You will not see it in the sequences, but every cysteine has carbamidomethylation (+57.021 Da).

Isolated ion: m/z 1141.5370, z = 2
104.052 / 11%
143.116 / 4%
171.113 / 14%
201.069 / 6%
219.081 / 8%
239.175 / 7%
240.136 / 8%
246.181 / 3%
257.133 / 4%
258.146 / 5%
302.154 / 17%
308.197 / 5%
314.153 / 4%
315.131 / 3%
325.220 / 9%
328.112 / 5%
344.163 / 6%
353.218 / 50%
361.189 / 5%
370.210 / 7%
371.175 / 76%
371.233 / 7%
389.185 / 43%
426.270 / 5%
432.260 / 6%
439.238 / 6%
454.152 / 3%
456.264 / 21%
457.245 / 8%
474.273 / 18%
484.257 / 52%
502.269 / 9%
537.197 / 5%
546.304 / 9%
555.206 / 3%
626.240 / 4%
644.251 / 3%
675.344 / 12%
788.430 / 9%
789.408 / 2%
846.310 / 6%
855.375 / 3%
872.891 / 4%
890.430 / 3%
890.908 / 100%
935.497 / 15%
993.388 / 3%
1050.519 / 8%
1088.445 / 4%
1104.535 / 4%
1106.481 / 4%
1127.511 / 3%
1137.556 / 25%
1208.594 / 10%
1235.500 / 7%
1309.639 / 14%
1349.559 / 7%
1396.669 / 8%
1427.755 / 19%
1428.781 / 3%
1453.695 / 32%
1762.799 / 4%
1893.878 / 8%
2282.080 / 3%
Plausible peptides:
  GLMSIPDDGSTASDFIENWVK	0.99
Modified residues: none; Mass error: +1.0 ppm; Explained intensity: 69%; Backbone bonds with an ion: 16 of 20; Order taken from the database: G1-L2, P6-D8, V20-K21
Assignments:
imm(M)	104.05
a2	143.12
b2	171.11
int(MS-H2O)	201.07
int(MS)	219.08
y2	246.18
b3	302.15
int(PDD)	328.11
a4	361.19
b4-H2O	371.18
b4	389.19
y3	432.26
a5	474.27
b5-H2O	484.26
b5	502.27
y4	546.30
y5	675.34
y6	788.43
y16++	890.91
y7	935.50
y8	1050.52
b12-H2O	1127.51
y9	1137.56
y10	1208.59
y11	1309.64
y12	1396.67
y13	1453.70
y16-H2O	1762.80
y17	1893.88

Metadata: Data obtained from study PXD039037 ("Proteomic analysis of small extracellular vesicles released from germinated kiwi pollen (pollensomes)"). The specimen is from Actinidia chinensis. Conditions of this sample: material: extracellular vesicles from pollen; treatment: germinated pollen; medium: germination medium (10% sucrose, boric acid, calcium nitrate). Digestion enzyme: trypsin. The instrument used was TripleTOF 6600.